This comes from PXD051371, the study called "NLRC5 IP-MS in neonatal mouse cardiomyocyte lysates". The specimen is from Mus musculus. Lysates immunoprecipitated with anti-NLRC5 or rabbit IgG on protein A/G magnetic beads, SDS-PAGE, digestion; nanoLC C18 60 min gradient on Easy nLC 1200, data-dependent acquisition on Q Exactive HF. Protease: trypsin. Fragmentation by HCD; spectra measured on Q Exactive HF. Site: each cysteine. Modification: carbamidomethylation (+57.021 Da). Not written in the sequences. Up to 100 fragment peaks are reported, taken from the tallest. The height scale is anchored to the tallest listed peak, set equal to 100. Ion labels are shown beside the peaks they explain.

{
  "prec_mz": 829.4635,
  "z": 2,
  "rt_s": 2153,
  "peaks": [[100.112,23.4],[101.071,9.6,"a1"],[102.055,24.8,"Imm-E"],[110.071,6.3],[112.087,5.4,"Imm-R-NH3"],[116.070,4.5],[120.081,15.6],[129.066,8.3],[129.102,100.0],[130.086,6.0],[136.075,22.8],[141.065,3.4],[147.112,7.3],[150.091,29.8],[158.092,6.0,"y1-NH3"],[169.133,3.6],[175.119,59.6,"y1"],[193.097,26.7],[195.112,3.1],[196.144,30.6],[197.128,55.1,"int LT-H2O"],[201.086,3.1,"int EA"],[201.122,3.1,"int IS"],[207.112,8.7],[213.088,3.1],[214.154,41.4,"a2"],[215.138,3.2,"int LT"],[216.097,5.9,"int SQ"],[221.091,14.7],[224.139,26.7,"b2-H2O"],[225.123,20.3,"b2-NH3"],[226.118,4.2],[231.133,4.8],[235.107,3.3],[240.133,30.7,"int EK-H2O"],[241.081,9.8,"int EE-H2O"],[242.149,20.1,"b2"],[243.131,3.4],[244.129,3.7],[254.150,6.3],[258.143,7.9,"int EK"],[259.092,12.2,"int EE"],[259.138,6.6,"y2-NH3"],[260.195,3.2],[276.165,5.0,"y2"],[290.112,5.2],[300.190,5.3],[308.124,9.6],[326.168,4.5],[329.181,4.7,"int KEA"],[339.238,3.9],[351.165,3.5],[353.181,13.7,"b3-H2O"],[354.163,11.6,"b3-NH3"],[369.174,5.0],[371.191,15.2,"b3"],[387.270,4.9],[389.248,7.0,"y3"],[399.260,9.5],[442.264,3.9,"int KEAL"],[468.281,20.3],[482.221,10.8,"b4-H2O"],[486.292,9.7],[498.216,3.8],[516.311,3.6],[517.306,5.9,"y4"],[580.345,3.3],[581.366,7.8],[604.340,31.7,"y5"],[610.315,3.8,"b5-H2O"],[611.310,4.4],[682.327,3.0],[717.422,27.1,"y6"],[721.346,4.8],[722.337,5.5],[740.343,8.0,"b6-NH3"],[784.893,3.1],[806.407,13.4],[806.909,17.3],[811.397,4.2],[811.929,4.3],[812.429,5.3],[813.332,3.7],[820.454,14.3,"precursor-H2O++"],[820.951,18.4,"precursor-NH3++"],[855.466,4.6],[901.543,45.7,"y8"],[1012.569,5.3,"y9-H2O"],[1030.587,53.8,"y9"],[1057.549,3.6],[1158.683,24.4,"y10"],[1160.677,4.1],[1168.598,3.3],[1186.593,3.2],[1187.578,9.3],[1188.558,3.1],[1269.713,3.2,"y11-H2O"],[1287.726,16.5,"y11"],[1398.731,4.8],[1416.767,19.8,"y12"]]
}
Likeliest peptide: QLEEKEALISQLTR (very high)
Molecular formula: C71H124N20O25; Share of listed intensity explained: 56%; Bond coverage: 11 of 13; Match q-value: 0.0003; Protein's organism: Mus musculus; Measured neutral mass: 1656.912 Da; Stretches of unproven order: Q1-L2, A7-L8